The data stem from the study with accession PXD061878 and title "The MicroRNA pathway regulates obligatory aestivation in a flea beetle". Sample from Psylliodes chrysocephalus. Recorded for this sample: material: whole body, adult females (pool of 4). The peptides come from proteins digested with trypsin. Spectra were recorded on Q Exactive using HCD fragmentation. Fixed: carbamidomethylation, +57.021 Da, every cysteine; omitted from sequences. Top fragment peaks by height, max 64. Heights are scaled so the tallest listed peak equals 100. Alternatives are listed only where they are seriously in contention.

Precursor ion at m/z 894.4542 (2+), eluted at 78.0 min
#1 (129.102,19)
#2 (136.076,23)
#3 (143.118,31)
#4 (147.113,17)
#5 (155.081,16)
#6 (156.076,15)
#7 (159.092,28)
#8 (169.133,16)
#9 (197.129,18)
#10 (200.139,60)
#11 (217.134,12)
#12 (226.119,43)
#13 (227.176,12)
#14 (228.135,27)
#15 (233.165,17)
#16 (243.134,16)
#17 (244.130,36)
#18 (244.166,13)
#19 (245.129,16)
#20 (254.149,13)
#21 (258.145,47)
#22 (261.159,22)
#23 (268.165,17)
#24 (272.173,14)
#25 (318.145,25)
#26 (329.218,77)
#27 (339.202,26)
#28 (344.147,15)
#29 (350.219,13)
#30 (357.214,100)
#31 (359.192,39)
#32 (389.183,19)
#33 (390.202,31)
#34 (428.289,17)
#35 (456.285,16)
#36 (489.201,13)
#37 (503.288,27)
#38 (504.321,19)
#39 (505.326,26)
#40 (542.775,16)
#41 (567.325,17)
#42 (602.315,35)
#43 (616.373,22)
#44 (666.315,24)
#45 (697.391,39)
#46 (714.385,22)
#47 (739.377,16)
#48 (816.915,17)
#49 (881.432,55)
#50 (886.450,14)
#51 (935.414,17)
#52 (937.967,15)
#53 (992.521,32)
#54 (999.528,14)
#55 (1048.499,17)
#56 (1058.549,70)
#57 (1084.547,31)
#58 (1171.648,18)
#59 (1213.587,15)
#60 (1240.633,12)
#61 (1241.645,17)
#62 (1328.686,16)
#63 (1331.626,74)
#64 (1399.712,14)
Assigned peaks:
147.113	y1+ +K
602.315	y6+
739.377	y7+ +H
886.450	y8+ +F
999.528	y9+ +L
1241.645	y11+ +EI
1328.686	y12+ +S
1399.712	y13+ +A
155.081	b2+ +PG
318.145	b3+ +Y
389.183	b4+ +A
129.102	y1-H2O+
136.076	imm. Y
Top hit: PGYAASEILFHPDGSVK
Match confidence: 0.90
Also possible: n/a
Modifications: none; Calculated mass: 1786.8890 Da; Error: +2.7 ppm; Share of listed intensity explained: 15%; Bond coverage: 10 of 16; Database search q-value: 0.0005; Protein: Electron transfer flavoprotein-ubiquinone oxidoreductase (PSYICH_LOCUS3853, A0A9P0CIP4); Organism: Psylliodes chrysocephalus